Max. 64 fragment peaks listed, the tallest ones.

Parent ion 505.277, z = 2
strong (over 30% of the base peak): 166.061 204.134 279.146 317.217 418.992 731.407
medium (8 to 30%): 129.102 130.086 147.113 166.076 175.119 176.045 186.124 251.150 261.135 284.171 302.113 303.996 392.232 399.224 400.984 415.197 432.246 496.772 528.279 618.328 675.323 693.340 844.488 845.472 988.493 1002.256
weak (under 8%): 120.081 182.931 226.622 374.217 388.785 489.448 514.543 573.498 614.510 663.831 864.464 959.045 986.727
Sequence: [+27.9949]-HLLWDLGK
Assignment confidence: good, 90%
Alternative assignments: none found
Monoisotopic mass: 1008.5393 Da
Backbone bonds with an ion: 7 of 7
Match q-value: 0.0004
Source protein: Succinate dehydrogenase cytochrome b560 subunit, mitochondrial (Sdhc, Q9CZB0)
Organism: Mus musculus
Precursor neutral mass: 1008.539 Da
Order not fixed by the main ion series: none
Fragment assignments: 166.06: b1 | 279.15: b2 | 317.22: y3 | 204.13: y2 | 731.41: y6 | 693.34: b5 | 251.15: a2 | 129.10: y1-H2O | 147.11: y1 | 618.33: y5 | 675.32: b5-H2O | 415.20: LWD internal | 186.12: y2-H2O | 392.23: b3 | 432.25: y4 | 130.09: y1-NH3 | 528.28: LLWD internal | 261.14: b2-H2O | 844.49: y7 | 302.11: WD internal | 496.77: precursor-NH3^2+ | 374.22: b3-H2O

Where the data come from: Derived from Mus musculus. The study examines how ribosomal protein composition changes with age in mouse brain tissues (cerebellum, hippocampus, cortex) compared with liver. Monosomes and polysomes were isolated at juvenile, young adult and mature adult ages and their proteins quantified by LC-MS/MS. Only one run is present, which appears to be a spectral library acquisition. Sample details: strain: CD-1 IGS. The digestion used trypsin. The data come from Orbitrap Fusion.